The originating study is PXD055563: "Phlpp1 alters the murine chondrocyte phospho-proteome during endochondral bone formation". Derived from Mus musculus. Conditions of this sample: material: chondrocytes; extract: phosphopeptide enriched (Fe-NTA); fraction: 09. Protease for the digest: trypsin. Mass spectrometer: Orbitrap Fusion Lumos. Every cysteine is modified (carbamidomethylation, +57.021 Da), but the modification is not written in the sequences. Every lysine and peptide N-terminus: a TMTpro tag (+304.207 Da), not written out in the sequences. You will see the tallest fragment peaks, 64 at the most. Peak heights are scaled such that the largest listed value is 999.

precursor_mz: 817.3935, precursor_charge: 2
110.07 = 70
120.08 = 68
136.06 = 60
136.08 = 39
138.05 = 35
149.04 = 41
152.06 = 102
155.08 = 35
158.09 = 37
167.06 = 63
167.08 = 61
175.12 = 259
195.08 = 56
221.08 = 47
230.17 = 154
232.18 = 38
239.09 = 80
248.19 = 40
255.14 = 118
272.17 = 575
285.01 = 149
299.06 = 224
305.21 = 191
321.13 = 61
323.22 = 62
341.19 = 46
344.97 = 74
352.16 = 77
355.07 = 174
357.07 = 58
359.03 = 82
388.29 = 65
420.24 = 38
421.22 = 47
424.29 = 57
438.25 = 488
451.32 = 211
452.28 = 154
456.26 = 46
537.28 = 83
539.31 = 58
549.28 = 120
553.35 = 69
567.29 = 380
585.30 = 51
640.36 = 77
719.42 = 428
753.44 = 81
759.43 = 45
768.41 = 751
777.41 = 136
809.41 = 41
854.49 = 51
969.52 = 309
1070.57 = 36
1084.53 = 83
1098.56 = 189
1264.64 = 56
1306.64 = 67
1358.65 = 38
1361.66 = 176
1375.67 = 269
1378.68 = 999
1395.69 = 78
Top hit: FSTLTDEPS[Phospho]PR (very strong)
Formula: C62[13C]7H110N15[15N]2O26P | Precursor mass error: +0.2 ppm | Share of listed intensity explained: 45% | Protein: GTPase-activating protein and VPS9 domain-containing protein 1 (Gapvd1, Q6PAR5) | Position in protein: 1009-1019 | Stretches of unproven order: P8-S9
Assignments: 120.08 is immonium F, 158.09 is y1-NH3, 175.12 is y1, 255.14 is y2-NH3, 272.17 is y2, 305.21 is whole tag, 341.19 is y3-H3PO4, 424.29 is a1, 438.25 is y4-H3PO4, 452.28 is b1, 539.31 is b2, 567.29 is y5-H3PO4, 640.36 is b3, 753.44 is b4, 768.41 is precursor-H3PO4++, 854.49 is b5, 969.52 is b6, 1070.57 is a7, 1084.53 is y10-H3PO4, 1098.56 is b7, 1264.64 is b9-H3PO4